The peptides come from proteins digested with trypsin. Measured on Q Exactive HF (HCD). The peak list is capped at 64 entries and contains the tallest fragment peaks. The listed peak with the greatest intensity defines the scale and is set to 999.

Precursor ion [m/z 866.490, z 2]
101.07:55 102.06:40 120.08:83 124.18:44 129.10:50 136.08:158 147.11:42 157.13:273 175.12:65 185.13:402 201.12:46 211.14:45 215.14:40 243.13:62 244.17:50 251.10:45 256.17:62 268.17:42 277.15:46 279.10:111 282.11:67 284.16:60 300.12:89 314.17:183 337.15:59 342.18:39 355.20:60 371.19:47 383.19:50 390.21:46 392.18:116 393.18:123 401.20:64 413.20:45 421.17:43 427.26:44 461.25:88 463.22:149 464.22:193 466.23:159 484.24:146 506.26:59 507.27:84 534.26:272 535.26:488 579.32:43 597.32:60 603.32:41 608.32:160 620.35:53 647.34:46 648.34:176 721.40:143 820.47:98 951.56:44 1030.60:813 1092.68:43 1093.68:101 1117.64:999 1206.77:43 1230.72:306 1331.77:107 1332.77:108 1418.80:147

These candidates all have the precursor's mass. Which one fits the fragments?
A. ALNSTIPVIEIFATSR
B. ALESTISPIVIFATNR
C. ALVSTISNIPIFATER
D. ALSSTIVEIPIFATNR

Answer: B (ALESTISPIVIFATNR).

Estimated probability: 99%
Peak annotations: {"175.12": "y1", "390.21": "y3", "461.25": "y4", "608.32": "y5", "721.40": "y6", "820.47": "y7", "1030.60": "y9", "1117.64": "y10", "1230.72": "y11", "1331.77": "y12", "1418.80": "y13", "185.13": "b2", "314.17": "b3", "401.20": "b4", "383.19": "b4-H2O", "484.24": "b5-H2O", "597.32": "b6-H2O", "157.13": "a2", "201.12": "int. IS", "211.14": "int. PI", "215.14": "int. TI", "243.13": "int. LE", "102.06": "imm E", "120.08": "imm F", "1332.77": "y12 M+1"}